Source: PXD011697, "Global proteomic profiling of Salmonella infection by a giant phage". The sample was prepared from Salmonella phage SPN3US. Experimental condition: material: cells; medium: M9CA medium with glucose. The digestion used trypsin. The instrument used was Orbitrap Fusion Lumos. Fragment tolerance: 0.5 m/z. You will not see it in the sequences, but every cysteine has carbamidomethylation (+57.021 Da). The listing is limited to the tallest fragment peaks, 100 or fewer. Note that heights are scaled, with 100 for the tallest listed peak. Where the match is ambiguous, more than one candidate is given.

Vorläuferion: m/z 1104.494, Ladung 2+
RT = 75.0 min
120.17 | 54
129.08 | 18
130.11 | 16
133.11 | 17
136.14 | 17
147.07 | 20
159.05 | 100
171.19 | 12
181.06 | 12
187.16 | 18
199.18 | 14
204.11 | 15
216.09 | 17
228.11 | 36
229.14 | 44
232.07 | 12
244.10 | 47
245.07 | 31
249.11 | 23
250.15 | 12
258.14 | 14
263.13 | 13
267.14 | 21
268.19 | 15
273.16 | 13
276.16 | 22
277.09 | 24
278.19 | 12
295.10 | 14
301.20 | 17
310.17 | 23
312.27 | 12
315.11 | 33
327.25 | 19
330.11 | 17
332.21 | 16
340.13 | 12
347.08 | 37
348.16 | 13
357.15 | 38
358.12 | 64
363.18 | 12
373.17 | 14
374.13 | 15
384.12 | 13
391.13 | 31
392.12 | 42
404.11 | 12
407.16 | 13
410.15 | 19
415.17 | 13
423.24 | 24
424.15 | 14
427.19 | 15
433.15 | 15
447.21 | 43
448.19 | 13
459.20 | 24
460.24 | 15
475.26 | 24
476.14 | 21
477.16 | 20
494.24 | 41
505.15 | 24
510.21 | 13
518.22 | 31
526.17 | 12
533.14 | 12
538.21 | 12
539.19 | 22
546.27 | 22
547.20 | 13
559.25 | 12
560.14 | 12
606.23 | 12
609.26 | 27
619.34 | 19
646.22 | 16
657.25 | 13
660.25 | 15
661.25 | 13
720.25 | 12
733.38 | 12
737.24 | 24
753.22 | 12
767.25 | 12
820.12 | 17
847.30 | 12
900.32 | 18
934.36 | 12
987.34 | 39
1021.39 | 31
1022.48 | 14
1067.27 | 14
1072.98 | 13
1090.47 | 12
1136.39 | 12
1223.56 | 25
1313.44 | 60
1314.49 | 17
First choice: IN[Deamidated]EFFDQPTQSYQDAFEK (95%)
Modified residues: deamidation on N2 | Calculated monoisotopic mass: 2206.9695 Da | Backbone bonds with an ion: 13 of 17 | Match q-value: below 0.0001 | Measured neutral mass: 2206.973 Da
Fragment ions: 147.07 y1 | 276.16 y2 | 423.24 y3 | 494.24 y4 | 609.26 y5 | 737.24 y6 | 900.32 y7 | 987.34 y8 | 1313.44 y11 | 657.25 y11^2+ | 229.14 b2 | 358.12 b3 | 505.15 b4 | 767.25 b6 | 129.08 y1-H2O | 720.25 y6-NH3 | 340.13 b3-H2O | 330.11 a3 | 120.17 immonium F | 136.14 immonium Y | 1314.49 y11 13C